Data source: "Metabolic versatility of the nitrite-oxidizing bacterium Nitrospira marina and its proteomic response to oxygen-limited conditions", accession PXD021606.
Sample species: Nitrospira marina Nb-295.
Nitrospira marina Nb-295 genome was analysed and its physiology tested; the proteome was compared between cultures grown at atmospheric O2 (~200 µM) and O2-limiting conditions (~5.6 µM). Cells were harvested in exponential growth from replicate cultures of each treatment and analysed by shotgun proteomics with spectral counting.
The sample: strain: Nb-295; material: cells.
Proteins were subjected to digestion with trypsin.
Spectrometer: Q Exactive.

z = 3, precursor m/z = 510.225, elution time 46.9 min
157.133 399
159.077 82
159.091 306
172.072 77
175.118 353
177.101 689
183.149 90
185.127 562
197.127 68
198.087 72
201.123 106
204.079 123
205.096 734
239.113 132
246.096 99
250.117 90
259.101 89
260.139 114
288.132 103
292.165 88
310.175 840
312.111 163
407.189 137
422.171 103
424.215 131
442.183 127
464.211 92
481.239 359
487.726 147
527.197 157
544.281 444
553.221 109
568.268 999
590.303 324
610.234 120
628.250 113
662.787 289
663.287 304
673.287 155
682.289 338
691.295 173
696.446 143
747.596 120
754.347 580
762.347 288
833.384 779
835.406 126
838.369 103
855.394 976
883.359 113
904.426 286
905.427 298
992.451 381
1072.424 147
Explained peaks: [(310.175, "y(2)+ +YK"), (424.215, "y(3)+ +N"), (481.239, "y(4)+ +G"), (568.268, "y(5)+ +S"), (754.347, "y(6)+ +W"), (855.394, "y(7)+ +T"), (992.451, "y(8)+ +H"), (662.787, "y(11)++ +TGC[Propionamide]"), (691.295, "y(12)++ +G"), (205.096, "b(2)+ +FG"), (553.221, "b(10)++"), (292.165, "y(2)-H2O+"), (407.189, "y(3)-NH3+"), (464.211, "y(4)-NH3+"), (838.369, "y(7)-NH3+"), (487.726, "y(8)-H2O++"), (682.289, "y(12)-H2O++"), (288.132, "b(3)-H2O+"), (177.101, "a(2)+"), (159.077, "int(GT)"), (172.072, "int(GN)"), (239.113, "int(HT)"), (259.101, "int(SGN)"), (312.111, "int(C[Propionamide]H)"), (159.091, "immonium W"), (663.287, "y(11)++ isotope")]
Ranking:
1. FGTGC[Propionamide]HTWSGNYK | 0.70
Precursor neutral mass: 1527.653 Da